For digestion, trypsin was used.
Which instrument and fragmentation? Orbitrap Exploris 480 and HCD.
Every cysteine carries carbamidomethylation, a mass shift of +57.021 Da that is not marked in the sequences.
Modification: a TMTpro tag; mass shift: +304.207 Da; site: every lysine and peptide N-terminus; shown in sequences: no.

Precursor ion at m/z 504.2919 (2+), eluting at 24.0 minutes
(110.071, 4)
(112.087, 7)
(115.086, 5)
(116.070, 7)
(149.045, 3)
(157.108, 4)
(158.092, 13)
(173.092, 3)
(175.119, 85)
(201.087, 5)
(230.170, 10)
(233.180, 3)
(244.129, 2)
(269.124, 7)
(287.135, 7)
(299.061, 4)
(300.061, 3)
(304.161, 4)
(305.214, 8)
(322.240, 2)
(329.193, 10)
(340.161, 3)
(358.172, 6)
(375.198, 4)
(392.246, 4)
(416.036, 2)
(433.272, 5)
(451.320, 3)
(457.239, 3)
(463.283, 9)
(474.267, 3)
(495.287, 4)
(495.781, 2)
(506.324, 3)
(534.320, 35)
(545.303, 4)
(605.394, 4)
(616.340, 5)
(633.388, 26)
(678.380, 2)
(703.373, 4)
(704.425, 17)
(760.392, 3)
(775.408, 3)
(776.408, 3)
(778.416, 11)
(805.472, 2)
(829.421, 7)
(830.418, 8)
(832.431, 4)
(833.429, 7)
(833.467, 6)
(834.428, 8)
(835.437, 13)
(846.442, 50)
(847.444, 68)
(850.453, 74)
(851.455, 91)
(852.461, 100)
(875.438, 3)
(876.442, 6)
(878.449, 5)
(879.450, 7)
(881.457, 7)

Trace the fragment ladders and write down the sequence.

Given a precursor m/z of 504.2919 and a charge of 2+, the neutral mass equals 1006.569 Da.

y series read C-terminus first; origin at water plus a proton (19.018):
y1 175.119: +156.101 = R
y2 304.161: +129.042 = E
y3 375.198: +71.037 = A
y4 474.267: +99.069 = V
y5 545.303: +71.036 = A
y6 616.340: +71.037 = A
From the last y ion to the intact peptide (MH+): 391.24 = S with the terminal +304.21

b ladder as read from the N-terminus, with a proton (1.007) as the base:
b1 392.246: +391.239 = S with the terminal +304.21
b2 463.283: +71.037 = A
b3 534.320: +71.037 = A
b4 633.388: +99.068 = V
b5 704.425: +71.037 = A
b6 833.467: +129.042 = E
The whole peptide (MH+ - H2O) lies 156.10 above the last b ion, matching R

For the matched peptide, SAAVAER, the calculated mass is 1006.573 Da.

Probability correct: 99%
Fragment annotation: 175.119 y1 | 534.320 b3 | 633.388 b4 | 704.425 b5 | 158.092 y1-NH3 | 463.283 b2 | 305.214 tag ion | 112.087 imm. R-NH3 | 287.135 y2-NH3 | 358.172 y3-NH3 | 833.467 b6 | 616.340 y6 | 375.198 y3 | 392.246 b1 | 545.303 y5 | 304.161 y2 | 495.287 precursor-H2O++ | 605.394 a4 | 157.108 y1-H2O | 506.324 a3 | 474.267 y4 | 457.239 y4-NH3 | 805.472 a6 | 495.781 precursor-NH3++